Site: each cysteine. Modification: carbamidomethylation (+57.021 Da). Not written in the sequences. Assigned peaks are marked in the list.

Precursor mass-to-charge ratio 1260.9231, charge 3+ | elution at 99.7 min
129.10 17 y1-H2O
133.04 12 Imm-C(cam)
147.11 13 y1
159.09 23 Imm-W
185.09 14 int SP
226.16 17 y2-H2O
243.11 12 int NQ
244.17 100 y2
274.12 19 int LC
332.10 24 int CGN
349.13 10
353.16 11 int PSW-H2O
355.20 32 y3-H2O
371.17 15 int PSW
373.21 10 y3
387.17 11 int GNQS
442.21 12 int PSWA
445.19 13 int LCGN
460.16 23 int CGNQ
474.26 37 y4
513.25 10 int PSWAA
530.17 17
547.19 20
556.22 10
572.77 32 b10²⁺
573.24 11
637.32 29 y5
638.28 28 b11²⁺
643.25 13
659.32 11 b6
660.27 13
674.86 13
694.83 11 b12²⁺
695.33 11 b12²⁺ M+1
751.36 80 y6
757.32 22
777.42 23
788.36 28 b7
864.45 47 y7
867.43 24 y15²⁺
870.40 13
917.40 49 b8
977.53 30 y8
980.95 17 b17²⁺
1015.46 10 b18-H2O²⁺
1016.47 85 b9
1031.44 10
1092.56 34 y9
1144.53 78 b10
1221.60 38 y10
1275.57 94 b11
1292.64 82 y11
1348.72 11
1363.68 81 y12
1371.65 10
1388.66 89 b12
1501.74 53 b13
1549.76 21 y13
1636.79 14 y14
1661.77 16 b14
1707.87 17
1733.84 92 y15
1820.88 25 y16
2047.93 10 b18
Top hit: LSSFSHEEVQMILCGNQSPSWAAEDIINYTEPK
How sure: 99%
Elemental formula: C165H250N42O56S2
Precursor mass error: +0.7 ppm
Bonds covered: 25 of 32

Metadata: The biological source of the sample is Homo sapiens. Conditions of this sample: material: bladder tissue; method: LC-MS/MS, Q Exactive HF. The peptides come from proteins digested with trypsin. Dissociation method: HCD.